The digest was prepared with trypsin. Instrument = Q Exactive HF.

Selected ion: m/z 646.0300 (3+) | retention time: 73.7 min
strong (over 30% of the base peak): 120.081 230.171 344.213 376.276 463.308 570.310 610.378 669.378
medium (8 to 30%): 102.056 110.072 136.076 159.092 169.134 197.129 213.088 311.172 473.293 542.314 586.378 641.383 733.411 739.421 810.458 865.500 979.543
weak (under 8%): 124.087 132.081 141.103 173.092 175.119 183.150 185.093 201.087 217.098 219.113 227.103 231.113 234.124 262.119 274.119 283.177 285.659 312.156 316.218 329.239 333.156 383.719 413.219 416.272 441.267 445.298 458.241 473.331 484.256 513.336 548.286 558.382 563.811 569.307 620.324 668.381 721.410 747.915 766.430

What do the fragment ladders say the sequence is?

A neutral mass of 1935.068 Da follows from the precursor at m/z 646.0300 with charge 3+.

The y-ion series, read from the C-terminus, with a start of 19.018 (water plus a proton):
y1 376.276: +357.258 = K(+229.16)
y2 463.308: +87.032 = S
y3 610.378: +147.070 = F
y4 739.421: +129.043 = E
y5 810.458: +71.037 = A
Step from the last y ion to MH+: 1125.62 = an open gap

Starting from a proton (1.007), the b series reads from the N-terminus:
b1 344.213: +343.206 = N with the terminal +229.16
b2 441.267: +97.054 = P
b3 570.310: +129.043 = E
b4 669.378: +99.068 = V
b5 766.430: +97.052 = P
b6 865.500: +99.070 = V
b7 979.543: +114.043 = N

From b 979.543, y 810.458 and the neutral mass: 147.08 = F

Result: (+229.16)-NPEVPVNFAEFSK(+229.16), 1935.051 Da (calculated).

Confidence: 99%
Matched peaks: y1 at 376.276, y2 at 463.308, y3 at 610.378, y4 at 739.421, y5 at 810.458, b1 at 344.213, b2 at 441.267, b3 at 570.310, b4 at 669.378, b5 at 766.430, b6 at 865.500, b7 at 979.543, y2-H2O at 445.298, y4-H2O at 721.410, a1 at 316.218, a3 at 542.314, a4 at 641.383, VP-CO internal at 169.134, AE-CO internal at 173.092, VP internal at 197.129, AE internal at 201.087, FA internal at 219.113, PE internal at 227.103, NF-CO internal at 234.124, NF internal at 262.119, PVN internal at 311.172, NFA internal at 333.156, PVNF internal at 458.241, imm E at 102.056, imm F at 120.081, tag ion at 230.171